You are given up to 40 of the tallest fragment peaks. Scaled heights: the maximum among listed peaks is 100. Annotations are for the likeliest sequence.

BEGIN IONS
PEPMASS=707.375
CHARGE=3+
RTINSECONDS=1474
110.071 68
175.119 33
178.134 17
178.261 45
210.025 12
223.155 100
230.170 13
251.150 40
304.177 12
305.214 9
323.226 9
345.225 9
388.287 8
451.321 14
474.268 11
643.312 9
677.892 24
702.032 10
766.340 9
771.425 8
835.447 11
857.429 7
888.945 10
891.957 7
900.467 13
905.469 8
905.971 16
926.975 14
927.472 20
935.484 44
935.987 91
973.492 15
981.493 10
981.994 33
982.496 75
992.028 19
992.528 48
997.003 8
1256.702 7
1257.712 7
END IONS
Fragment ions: 175.119 [y1 +R] | 345.225 [y3 +VA] | 474.268 [y4 +E] | 677.892 [y8++] | 835.447 [y11++ +EAD] | 935.484 [y13++ +AE] | 992.028 [y14++ +I] | 251.150 [b2 +HI] | 766.340 [b7] | 926.975 [y13-NH3++] | 304.177 [b3-H2O] | 223.155 [a2] | 110.071 [imm(H)] | 305.214 [whole tag] | 927.472 [y13-NH3++ M+1] | 935.987 [y13++ M+1]
Interpretation: HIAEEADRK(tmtpro)YEEVAR
Reliability: high
Formula: C85[13C]7H147N25[15N]2O30
Share of listed intensity explained: 56%
Bonds covered: 7 of 14

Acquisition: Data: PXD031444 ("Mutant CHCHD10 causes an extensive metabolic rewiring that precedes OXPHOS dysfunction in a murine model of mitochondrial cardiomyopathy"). Sample: Mus musculus. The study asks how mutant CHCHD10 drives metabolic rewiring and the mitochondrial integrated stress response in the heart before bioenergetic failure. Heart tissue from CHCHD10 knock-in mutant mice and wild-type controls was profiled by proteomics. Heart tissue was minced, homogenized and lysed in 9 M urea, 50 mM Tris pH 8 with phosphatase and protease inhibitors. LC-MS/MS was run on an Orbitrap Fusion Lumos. The sample: material: heart. The digestion used trypsin. Mass spectrometer: Orbitrap Fusion Lumos. Fragmentation method: HCD.